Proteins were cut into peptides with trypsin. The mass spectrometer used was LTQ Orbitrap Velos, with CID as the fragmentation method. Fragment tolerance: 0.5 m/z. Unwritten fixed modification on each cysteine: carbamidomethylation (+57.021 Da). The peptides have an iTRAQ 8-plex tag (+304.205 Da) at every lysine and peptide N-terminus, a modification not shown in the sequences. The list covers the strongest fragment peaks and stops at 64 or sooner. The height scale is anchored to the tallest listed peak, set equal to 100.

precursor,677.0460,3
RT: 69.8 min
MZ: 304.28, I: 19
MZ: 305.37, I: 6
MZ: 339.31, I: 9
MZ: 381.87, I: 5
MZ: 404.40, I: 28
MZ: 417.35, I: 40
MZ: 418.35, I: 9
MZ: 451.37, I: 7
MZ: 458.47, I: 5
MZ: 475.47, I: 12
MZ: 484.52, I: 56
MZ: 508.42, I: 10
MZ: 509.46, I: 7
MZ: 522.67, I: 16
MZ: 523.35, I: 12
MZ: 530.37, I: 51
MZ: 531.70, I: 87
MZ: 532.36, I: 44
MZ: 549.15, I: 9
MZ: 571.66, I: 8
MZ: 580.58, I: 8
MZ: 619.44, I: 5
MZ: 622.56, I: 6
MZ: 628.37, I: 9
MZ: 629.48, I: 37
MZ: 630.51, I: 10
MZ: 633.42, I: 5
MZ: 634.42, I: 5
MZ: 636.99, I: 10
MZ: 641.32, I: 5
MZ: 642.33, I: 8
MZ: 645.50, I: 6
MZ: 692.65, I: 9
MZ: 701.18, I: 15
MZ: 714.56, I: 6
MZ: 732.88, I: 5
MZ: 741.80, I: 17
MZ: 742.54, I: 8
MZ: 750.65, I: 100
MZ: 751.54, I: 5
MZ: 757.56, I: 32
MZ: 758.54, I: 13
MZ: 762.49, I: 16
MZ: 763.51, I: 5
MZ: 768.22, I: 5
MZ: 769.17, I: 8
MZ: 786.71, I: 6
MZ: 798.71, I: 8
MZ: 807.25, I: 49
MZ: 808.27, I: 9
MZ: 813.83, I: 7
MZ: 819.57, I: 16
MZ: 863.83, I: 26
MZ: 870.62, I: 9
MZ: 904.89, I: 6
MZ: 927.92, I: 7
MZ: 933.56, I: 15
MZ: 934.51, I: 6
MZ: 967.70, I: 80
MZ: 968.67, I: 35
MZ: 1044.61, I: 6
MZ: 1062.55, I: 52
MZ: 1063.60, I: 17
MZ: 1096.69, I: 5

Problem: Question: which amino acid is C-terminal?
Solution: Arginine (R)

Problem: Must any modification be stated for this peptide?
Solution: Nope.

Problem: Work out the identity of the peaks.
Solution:
m/z 304.28: y2
m/z 417.35: y3
m/z 530.37: y4
m/z 629.48: y5
m/z 757.56: y6
m/z 870.62: y7
m/z 967.70: y8
m/z 484.52: y8++
m/z 1096.69: y9
m/z 549.15: y9++
m/z 404.40: b1
m/z 762.49: b4
m/z 819.57: b5
m/z 933.56: b6
m/z 1062.55: b7
m/z 531.70: b7++
m/z 580.58: b8++
m/z 636.99: b9++
m/z 701.18: b10++
m/z 750.65: b11++
m/z 807.25: b12++
m/z 863.83: b13++
m/z 475.47: y8-H2O++
m/z 1044.61: b7-H2O
m/z 571.66: b8-H2O++
m/z 633.42: a3
m/z 418.35: y3 isotope
m/z 630.51: y5 isotope
m/z 758.54: y6 isotope
m/z 763.51: b4 isotope
m/z 934.51: b6 isotope
m/z 968.67: y8 isotope
m/z 1063.60: b7 isotope

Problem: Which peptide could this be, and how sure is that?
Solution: VQETGNEPLQVLIER (very strong)

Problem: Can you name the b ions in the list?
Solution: b1, b4, b5, b6, b7, b8, b9, b10, b11, b12 and b13.

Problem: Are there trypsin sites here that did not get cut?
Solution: No missed cleavages.

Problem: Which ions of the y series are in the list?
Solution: y2, y3, y4, y5, y6, y7, y8 and y9.